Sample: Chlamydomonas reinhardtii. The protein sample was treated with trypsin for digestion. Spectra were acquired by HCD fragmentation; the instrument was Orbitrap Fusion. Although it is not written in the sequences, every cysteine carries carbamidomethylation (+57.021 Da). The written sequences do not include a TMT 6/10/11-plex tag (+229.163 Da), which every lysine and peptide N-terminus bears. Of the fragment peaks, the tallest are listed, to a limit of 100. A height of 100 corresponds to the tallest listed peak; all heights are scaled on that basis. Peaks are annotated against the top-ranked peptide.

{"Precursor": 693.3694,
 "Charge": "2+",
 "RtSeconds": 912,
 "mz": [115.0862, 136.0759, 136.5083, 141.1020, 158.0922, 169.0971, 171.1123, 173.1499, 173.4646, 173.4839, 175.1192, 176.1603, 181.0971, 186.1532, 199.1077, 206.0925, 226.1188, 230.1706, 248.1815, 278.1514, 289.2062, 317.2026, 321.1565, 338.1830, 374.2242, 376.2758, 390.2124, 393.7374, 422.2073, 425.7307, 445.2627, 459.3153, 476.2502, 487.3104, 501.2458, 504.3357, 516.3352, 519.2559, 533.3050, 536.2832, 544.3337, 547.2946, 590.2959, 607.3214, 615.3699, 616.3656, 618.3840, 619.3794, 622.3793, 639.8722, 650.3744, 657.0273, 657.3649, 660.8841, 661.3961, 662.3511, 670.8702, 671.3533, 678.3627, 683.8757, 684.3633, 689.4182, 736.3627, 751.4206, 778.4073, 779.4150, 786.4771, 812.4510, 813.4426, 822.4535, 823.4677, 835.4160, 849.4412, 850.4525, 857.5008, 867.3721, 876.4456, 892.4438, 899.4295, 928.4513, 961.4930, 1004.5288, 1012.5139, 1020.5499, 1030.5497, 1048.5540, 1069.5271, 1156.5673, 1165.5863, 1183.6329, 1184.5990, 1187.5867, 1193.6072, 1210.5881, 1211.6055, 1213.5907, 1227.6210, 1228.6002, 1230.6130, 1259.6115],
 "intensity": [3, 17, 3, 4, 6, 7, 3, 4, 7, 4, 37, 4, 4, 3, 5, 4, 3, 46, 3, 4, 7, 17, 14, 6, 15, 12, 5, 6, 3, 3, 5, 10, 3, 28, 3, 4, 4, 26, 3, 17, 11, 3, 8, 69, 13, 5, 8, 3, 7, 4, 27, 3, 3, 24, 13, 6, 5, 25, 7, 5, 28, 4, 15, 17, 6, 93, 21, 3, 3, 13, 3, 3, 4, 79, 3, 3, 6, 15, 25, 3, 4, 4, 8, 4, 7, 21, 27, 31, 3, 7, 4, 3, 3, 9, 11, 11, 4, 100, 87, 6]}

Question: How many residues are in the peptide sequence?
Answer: 10 amino acid residues.

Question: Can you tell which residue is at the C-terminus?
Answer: R = arginine.

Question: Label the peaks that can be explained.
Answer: 175.1192 is y1; 338.1830 is y2; 536.2832 is y4; 607.3214 is y5; 736.3627 is y6; 899.4295 is y7; 1012.5139 is y8; 1069.5271 is y9; 317.2026 is b1; 374.2242 is b2; 487.3104 is b3; 650.3744 is b4; 779.4150 is b5; 850.4525 is b6; 1048.5540 is b8; 158.0922 is y1-NH3; 321.1565 is y2-NH3; 422.2073 is y3-NH3; 519.2559 is y4-NH3; 590.2959 is y5-NH3; 1030.5497 is b8-H2O; 1193.6072 is b9-H2O; 289.2062 is a1; 459.3153 is a3; 622.3793 is a4; 751.4206 is a5; 822.4535 is a6; 684.3633 is p-H2O^2; 141.1020 is internal-AP-CO; 169.0971 is internal-AP; 171.1123 is internal-GL; 181.0971 is internal-PT-H2O; 199.1077 is internal-PT; 136.0759 is imm(Y); 230.1706 is intact tag

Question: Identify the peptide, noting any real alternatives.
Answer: SGLYEAPTYR
Chance of being right: 99%

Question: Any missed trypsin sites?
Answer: None.

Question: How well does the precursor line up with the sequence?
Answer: Computed m/z 693.3668, giving +3.8 ppm error.